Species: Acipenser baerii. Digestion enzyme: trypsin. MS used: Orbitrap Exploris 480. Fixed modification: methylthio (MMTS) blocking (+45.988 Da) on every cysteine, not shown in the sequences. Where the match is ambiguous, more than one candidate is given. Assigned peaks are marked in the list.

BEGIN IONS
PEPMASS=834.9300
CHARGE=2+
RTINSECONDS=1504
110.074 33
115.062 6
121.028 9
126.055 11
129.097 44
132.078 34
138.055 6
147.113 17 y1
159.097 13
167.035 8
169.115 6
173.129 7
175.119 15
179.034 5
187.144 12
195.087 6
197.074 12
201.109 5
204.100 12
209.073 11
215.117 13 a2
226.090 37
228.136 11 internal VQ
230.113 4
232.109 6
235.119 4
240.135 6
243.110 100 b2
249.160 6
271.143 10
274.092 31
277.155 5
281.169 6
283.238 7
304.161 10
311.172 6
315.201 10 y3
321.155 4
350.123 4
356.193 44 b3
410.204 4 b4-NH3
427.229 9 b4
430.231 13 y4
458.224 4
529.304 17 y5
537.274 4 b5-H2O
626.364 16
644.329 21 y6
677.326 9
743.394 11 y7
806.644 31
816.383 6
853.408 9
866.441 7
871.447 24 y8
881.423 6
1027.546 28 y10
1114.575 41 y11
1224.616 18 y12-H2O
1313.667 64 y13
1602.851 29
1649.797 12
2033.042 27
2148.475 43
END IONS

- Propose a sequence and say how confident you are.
  NQIAQSGVQVDVDAPK
Chance of being right: 0.99

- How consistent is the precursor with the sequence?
  The error is -1.4 ppm, given a calculated m/z of 834.9312.

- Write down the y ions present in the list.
  y1, y3, y4, y5, y6, y7, y8, y10, y11 and y13.

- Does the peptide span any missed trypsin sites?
  Zero missed sites.

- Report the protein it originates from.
  Keratin, type I cytoskeletal 18 (krt18, Q7SYF8), residues 231 to 246; the same sequence is also encoded elsewhere (other genes: 1).